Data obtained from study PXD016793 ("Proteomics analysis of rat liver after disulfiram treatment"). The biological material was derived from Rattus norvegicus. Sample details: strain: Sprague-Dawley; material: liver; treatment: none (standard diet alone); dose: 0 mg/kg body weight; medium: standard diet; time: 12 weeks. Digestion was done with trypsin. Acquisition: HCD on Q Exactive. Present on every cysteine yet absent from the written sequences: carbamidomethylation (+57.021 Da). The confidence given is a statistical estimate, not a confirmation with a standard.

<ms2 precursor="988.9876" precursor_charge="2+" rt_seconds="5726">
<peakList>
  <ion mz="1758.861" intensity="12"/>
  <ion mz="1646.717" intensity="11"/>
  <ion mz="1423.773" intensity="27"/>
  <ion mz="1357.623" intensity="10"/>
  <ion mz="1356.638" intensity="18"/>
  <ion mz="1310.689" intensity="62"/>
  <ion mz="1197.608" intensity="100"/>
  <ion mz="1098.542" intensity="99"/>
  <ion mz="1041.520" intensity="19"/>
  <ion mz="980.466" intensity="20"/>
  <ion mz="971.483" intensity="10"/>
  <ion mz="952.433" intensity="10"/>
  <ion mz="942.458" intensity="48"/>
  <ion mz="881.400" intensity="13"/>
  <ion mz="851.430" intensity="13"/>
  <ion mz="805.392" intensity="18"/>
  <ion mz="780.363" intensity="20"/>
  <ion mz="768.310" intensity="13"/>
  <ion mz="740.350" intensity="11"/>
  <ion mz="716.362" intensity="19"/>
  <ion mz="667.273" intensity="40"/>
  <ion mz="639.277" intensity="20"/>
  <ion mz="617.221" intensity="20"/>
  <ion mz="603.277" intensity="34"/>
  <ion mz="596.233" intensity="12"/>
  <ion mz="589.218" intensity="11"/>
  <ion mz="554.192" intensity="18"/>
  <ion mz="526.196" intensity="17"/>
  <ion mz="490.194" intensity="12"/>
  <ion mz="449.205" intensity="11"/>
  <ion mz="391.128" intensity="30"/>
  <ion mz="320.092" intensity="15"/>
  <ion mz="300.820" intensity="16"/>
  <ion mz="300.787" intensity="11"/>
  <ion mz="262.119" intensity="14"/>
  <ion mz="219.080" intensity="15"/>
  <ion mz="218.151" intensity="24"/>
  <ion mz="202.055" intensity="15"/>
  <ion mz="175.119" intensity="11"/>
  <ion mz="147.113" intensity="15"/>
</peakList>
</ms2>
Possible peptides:
  AM[+15.9949]GDYLIVGVHTDEEIAK, probability 99%
Elemental formula: C86H137N21O30S
Calculated monoisotopic mass: 1975.9561 Da
Share of listed intensity explained: 79%
Backbone bonds with an ion: 13 of 17
Taxon: Rattus norvegicus
Precursor neutral mass: 1975.961 Da
Residues the ladder does not order: A1-M2, T12-E15
Matched peaks: 1197.61 is y11 | 1098.54 is y10 | 1310.69 is y12 | 942.46 is y8 | 667.27 is b6 | 603.28 is b6-CH4SO | 391.13 is b4 | 1423.77 is y13 | 218.15 is y2 | 639.28 is a6 | 780.36 is b7 | 980.47 is p-NH3^2+ | 1041.52 is y9 | 716.36 is b7-CH4SO | 554.19 is b5 | 805.39 is y7 | 526.20 is a5 | 147.11 is y1 | 320.09 is M[+15.9949]GD internal | 219.08 is b2 | 851.43 is y15^2+ | 1758.86 is y16 | 490.19 is b5-CH4SO | 449.21 is GDYL internal | 1646.72 is b15